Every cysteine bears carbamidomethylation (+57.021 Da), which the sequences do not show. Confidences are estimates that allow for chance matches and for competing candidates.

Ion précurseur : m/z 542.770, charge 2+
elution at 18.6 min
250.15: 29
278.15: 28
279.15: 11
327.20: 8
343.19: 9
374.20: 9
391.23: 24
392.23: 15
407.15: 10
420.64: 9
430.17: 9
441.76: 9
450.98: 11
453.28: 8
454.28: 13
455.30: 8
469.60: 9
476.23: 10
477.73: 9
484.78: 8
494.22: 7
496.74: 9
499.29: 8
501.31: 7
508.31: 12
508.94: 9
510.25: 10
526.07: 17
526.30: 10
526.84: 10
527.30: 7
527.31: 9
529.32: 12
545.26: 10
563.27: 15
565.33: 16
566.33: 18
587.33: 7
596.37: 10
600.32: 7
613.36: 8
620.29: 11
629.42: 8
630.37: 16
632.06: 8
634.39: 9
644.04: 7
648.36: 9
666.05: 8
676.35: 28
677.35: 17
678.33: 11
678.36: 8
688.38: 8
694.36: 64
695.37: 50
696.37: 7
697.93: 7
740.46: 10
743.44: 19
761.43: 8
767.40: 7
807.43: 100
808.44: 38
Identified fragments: {"279.15": "y(2) +M[+15.9949]L", "407.15": "y(3) +K", "508.31": "y(4) +T", "565.33": "y(5) +G", "694.36": "y(6) +E", "807.43": "y(7) +I", "278.15": "b(2) +NY", "391.23": "b(3) +I", "676.35": "y(6)-H2O", "374.20": "b(3)-NH3", "250.15": "a(2)", "808.44": "y(7) isotope"}
Ranked matches:
#1 NYIEGTKM[+15.9949]L (0.99)
PTMs: oxidation on M8 | Elemental formula: C47H77N11O16S | Calculated mass: 1083.5270 Da | Source protein: Cytosolic non-specific dipeptidase (CNDP2, Q96KP4) | Taxon: Homo sapiens | Precursor neutral mass: 1083.525 Da

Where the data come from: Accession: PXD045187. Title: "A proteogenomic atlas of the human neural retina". organism=Homo sapiens. Experimental condition: material: neural retina; clinical group: healthy (no visual impairment). For digestion, chymotrypsin was used. The measurements were made on timsTOF Pro 2. Low-resolution MS/MS; allow 0.5 m/z on fragment masses.